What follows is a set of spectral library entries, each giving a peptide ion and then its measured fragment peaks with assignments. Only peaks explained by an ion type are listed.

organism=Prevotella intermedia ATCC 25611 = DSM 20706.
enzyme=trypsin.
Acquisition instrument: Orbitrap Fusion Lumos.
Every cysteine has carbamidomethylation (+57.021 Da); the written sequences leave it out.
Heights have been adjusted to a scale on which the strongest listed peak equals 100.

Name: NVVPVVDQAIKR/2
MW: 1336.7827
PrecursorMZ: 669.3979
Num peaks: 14
169.133 7 internal VP-CO
175.118 4 y1
186.123 24 a2
197.128 4 internal VP
214.118 50 b2
313.186 21 b3
513.308 42 y9(2+)
562.843 9 y10(2+)
563.343 9 y10(2+)+i
615.392 7 y5
829.489 9 y7
928.556 5 y8
1025.609 100 y9
1124.677 11 y10
Confidence: 99%